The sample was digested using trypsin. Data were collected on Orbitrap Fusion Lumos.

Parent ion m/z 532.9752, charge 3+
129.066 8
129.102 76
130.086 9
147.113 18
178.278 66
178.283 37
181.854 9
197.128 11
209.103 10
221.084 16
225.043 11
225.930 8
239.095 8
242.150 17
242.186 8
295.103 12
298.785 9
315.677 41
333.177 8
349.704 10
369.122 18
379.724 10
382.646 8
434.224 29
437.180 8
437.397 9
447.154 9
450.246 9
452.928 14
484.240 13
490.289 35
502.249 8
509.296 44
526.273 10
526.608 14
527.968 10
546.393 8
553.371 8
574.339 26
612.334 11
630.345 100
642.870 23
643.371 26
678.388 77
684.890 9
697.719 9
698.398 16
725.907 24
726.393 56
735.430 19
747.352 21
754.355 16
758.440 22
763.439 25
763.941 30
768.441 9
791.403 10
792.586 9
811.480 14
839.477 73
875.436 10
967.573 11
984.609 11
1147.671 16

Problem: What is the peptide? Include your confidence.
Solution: AGIAHYLIKPVTADK, 99%

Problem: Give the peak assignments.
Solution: 630.345 [y6]; 678.388 [y12²⁺]; 129.102 [y1-H2O]; 839.477 [b8]; 726.393 [b7]; 509.296 [y14³⁺]; 315.677 [y6²⁺]; 490.289 [y13³⁺]; 763.941 [y14²⁺ iso1]; 434.224 [y4]; 574.339 [y10²⁺]; 643.371 [y11²⁺ iso1]; 763.439 [y14²⁺]; 725.907 [b14²⁺]; 642.870 [y11²⁺]; 758.440 [y7]; 147.113 [y1]; 242.150 [b3]; 1147.671 [y10]; 698.398 [a7]; 811.480 [a8]; 484.240 [internal PVTAD]; 612.334 [y6-H2O]; 984.609 [y9]; 967.573 [b9]; 197.128 [internal PV]; 209.103 [y4-NH3²⁺]; 379.724 [y7²⁺]; 130.086 [y1-NH3]; 450.246 [b5]; 242.186 [internal IK]; 333.177 [y3]; 129.066 [b2]